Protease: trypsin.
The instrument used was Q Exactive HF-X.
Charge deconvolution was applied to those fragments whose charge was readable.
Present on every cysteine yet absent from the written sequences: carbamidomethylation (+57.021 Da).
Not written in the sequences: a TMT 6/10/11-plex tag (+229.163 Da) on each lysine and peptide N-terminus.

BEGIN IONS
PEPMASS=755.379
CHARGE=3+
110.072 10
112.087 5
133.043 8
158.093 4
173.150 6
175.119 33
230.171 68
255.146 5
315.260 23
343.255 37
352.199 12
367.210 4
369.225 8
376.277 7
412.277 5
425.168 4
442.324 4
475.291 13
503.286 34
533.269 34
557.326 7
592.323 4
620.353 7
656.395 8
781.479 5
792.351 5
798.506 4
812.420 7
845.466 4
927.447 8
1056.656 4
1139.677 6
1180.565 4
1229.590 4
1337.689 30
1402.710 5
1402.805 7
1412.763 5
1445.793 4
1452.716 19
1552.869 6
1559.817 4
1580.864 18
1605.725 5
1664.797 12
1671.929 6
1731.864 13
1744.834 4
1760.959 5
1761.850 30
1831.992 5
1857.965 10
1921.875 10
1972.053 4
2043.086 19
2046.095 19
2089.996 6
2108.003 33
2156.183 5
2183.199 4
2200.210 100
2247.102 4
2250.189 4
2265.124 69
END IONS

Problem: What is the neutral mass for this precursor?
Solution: 2263.115 Da, where the mass equals 3 times (m/z − 1.00728).

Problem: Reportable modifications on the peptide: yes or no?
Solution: No, none to report.

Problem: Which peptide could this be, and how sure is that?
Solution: LCPPDDSTKSGDSAAER
Chance of being right: 99%

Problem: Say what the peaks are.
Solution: 112.087 (immonium R-NH3), 133.043 (immonium C(cam)), 158.093 (y1-NH3), 175.119 (y1), 230.171 (whole tag), 315.260 (a1), 343.255 (b1), 425.168 (int(PPDD)), 475.291 (a2), 503.286 (b2), 533.269 (y5), 792.351 (y8), 812.420 (b5), 927.447 (b6), 1337.689 (y11), 1452.716 (y12), 1559.817 (b10), 1664.797 (y14), 1731.864 (b12), 1744.834 (y15-NH3), 1761.850 (y15), 1921.875 (y16)

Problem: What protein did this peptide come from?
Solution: Regulator of nonsense transcripts 3B (UPF3B, Q9BZI7), residues 452 to 468.